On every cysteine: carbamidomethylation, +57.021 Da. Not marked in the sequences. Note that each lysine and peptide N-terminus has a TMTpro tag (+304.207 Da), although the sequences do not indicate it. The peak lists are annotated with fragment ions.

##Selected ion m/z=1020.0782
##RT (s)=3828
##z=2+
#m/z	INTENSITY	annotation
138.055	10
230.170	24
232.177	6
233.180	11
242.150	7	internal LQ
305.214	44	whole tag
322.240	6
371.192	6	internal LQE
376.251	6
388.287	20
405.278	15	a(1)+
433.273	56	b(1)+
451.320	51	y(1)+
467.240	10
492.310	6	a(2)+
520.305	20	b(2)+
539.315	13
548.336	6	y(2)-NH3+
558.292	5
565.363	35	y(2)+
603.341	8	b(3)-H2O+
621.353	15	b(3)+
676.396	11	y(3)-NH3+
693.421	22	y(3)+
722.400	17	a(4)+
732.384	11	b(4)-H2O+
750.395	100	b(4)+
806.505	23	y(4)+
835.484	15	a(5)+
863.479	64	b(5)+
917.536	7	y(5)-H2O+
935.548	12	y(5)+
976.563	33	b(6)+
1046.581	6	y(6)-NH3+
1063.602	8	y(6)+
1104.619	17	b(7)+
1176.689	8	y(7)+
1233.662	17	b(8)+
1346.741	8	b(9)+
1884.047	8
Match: QSTEILQELQNK
Confidence: 0.90
Could also be: none
PTMs: only the fixed ones
Monoisotopic mass: 2038.1556 Da
Source protein: Endophilin-A3 (Sh3gl3, O35180)
Protein's organism: Rattus norvegicus
Order taken from the database: none

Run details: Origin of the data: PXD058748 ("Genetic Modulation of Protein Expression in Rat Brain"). Sample species: Rattus norvegicus. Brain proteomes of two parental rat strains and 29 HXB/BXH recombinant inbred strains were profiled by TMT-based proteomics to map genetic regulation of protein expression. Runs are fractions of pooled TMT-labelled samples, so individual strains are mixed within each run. Conditions of this sample: material: whole brain. The proteins underwent trypsin digestion. MS2 spectra: HCD, acquired on Orbitrap Fusion.